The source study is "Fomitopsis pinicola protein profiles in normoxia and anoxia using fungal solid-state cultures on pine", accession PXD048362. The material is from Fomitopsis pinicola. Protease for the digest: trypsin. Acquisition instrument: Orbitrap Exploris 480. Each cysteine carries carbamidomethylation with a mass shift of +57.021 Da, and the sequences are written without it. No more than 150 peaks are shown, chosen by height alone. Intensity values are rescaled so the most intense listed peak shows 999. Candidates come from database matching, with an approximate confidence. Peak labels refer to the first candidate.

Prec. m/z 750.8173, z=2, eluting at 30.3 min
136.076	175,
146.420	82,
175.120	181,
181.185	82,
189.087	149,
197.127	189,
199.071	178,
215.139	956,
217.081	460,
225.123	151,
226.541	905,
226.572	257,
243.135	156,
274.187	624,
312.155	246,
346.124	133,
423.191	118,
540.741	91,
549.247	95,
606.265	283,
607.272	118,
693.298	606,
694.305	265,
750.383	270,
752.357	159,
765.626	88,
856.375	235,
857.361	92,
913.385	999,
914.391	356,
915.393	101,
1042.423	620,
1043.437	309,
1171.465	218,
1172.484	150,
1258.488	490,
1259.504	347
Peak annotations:
- imm(Y), 136.08
- y(1)+, 175.12
- int SE-CO, 189.09
- int SE-H2O, 199.07
- a(2)+, 215.14
- int SE, 217.08
- b(2)-H2O+, 225.12
- b(2)+, 243.14
- y(2)+, 274.19
- b(3)-H2O+, 312.16
- int SEE, 346.12
- y(4)+, 549.25
- y(5)+, 606.27
- y(5)+ 13C, 607.27
- y(6)+, 693.30
- y(6)+ 13C, 694.31
- y(7)+, 856.38
- y(8)+, 913.39
- y(8)+ 13C, 914.39
- y(8)+ 13C2, 915.39
- y(9)+, 1042.42
- y(10)+, 1171.47
- y(11)+, 1258.49
Best candidate: ELSEEGYSGCDVR (99%)
Chemical formula: C60H93N17O26S
Error: +0.1 ppm
Explained intensity: 71%
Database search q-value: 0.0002
Order not shown by the fragments: E1-L2, C10-D11